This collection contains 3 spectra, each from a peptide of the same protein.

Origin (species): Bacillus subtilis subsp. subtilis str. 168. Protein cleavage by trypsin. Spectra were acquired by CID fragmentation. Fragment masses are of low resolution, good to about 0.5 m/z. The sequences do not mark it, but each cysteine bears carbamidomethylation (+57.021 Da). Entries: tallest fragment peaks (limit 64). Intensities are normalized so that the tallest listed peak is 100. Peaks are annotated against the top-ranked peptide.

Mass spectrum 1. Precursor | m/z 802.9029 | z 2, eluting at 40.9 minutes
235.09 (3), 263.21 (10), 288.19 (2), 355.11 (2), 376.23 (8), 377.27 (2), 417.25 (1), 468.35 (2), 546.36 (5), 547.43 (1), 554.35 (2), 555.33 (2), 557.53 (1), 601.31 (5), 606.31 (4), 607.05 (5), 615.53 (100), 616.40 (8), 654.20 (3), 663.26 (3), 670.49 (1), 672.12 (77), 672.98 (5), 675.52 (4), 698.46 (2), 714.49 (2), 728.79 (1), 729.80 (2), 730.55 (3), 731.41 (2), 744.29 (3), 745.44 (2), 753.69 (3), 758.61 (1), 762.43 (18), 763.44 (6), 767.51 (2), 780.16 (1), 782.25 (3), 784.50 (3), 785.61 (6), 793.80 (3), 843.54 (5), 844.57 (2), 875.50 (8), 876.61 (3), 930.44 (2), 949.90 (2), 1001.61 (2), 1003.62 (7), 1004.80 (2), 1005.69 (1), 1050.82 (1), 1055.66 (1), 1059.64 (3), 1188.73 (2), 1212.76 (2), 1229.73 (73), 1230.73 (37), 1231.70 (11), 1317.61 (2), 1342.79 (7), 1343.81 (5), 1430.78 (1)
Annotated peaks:
y4: 546.36
y5: 675.52
y6: 762.43
y7: 875.50
y8: 1003.62
y10: 1229.73
y10^2+: 615.53
y11: 1342.79
y11^2+: 672.12
y12^2+: 753.69
b2: 263.21
b3: 376.23
b6: 730.55
b7: 843.54
b8: 930.44
b9: 1059.64
b12: 1430.78
a2: 235.09
b3 isotope: 377.27
y4 isotope: 547.43
y6 isotope: 763.44
b7 isotope: 844.57
y7 isotope: 876.61
y8 isotope: 1004.80
y10 isotope: 1230.73
y11 isotope: 1343.81
What it could be:
- VYLPEQLSEEELR (confidence 90%)

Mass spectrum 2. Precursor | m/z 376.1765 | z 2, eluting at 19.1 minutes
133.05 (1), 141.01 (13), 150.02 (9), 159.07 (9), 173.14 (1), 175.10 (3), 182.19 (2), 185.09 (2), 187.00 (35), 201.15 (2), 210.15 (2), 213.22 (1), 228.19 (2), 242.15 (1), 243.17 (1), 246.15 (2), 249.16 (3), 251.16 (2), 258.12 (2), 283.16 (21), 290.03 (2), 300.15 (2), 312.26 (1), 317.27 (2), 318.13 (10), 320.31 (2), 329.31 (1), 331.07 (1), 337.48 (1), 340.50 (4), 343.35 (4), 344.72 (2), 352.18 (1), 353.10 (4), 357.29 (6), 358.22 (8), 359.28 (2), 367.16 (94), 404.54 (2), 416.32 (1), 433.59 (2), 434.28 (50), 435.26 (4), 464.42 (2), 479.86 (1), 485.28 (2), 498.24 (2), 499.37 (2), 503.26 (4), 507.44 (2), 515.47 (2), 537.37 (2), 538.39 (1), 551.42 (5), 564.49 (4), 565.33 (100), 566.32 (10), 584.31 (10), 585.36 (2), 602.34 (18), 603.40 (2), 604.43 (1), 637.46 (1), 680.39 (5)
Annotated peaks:
y1: 150.02
y2: 249.16
y4: 434.28
y5: 565.33
y5^2+: 283.16
y6: 680.39
b2: 187.00
b3: 318.13
b5: 503.26
b6: 602.34
b4-18: 357.29
b6-18: 584.31
a2: 159.07
prec-18^2+: 367.16
y4 isotope: 435.26
y5 isotope: 566.32
b6 isotope: 603.40
What it could be:
- ADMGKVM (confidence 98%)

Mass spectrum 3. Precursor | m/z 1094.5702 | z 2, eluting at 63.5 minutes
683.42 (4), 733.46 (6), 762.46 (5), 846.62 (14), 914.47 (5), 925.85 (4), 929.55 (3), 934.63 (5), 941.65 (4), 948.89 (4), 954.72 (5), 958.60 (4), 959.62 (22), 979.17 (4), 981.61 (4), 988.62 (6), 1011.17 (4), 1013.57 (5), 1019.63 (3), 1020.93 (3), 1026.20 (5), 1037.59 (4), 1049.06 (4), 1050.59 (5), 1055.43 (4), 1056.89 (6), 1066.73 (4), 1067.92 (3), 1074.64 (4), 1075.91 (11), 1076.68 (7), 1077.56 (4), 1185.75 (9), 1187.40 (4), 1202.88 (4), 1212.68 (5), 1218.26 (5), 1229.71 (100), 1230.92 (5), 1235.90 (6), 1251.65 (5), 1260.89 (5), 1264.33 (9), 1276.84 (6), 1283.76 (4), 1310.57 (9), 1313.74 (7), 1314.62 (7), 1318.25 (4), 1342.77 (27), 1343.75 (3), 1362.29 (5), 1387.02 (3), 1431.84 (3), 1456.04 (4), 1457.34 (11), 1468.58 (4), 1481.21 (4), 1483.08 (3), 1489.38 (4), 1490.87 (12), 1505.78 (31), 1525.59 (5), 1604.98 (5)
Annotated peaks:
y6: 762.46
y10: 1229.71
y11: 1342.77
y12: 1505.78
y13: 1604.98
b6: 683.42
b7: 846.62
b8: 959.62
b9: 1056.89
b10: 1185.75
b11: 1313.74
y10-17: 1212.68
b8-18: 941.65
b11 isotope: 1314.62
y11 isotope: 1343.75
What it could be:
- LDILEVYLPEQLSEEELR (confidence 99%)

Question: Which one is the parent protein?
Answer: Uncharacterized protein YqeY (yqeY, P54464).

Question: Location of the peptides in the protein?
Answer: LDILEVYLPEQLSEEELR (84-101), VYLPEQLSEEELR (89-101), ADMGKVM (117-123).

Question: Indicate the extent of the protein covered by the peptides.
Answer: 25/148 residues (17%).